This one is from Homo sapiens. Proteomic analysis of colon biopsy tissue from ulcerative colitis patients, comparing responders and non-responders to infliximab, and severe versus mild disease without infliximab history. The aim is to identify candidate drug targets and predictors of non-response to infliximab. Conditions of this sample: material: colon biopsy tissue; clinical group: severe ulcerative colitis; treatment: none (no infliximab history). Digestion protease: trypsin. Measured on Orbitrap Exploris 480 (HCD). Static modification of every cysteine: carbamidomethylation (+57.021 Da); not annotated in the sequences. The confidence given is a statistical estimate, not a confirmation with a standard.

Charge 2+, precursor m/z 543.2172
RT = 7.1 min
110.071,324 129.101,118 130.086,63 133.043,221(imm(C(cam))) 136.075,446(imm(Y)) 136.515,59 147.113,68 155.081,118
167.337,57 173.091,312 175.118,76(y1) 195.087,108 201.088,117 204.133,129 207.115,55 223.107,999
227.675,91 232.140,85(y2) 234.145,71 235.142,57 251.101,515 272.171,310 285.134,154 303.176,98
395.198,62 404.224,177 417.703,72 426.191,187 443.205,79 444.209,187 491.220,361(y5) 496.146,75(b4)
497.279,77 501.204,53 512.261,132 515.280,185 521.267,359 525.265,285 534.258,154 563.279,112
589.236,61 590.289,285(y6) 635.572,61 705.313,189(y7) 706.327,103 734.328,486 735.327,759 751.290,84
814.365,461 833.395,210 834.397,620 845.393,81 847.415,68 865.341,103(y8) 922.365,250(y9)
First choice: YGCDVGSDGR
Probability: 99%
Not ruled out: none
Calculated mass: 1084.4244 Da
Source protein: HLA class I histocompatibility antigen, A alpha chain (HLA-A, P04439)
Location: 123-132
Specificity: one end was not made by the enzyme